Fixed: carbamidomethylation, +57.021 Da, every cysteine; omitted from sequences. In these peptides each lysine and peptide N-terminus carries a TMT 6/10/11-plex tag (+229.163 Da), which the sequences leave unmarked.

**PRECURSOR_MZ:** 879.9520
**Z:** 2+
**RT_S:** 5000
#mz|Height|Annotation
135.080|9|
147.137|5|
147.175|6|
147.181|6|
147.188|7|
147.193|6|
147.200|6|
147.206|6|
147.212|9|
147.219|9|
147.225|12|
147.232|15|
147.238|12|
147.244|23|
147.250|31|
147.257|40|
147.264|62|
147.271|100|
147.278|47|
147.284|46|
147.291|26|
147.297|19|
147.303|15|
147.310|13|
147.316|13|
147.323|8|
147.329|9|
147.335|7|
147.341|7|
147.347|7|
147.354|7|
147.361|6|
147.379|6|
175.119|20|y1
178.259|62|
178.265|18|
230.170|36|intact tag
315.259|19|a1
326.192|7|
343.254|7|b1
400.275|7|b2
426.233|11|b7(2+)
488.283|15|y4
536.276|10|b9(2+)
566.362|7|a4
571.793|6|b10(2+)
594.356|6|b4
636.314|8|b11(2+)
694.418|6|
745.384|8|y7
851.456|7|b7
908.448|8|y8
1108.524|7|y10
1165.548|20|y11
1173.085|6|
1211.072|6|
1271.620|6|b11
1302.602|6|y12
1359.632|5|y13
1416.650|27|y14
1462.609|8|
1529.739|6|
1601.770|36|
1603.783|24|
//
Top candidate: IGGHGAEYGAEALER
Certainty: 99%
Close rivals: none
PTMs: only the fixed ones; Chemical formula: C73[13C]4H120N21[15N]O25; Matched intensity: 24%; Bonds covered: 11 of 14; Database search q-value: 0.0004; Measured neutral mass: 1757.889 Da; Residues the ladder does not order: A6-E7, A12-E14

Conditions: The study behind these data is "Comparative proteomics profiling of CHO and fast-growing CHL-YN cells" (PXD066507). In terms of species, the sample is from Cricetulus griseus. Conditions of this sample: tmt channels: CHO-K1-IgG cells, CHL-YN-IgG cells, lung tissue (triplicates); fraction: 23. Digestion protease: trypsin. Run on Orbitrap Fusion Lumos, fragmented with HCD.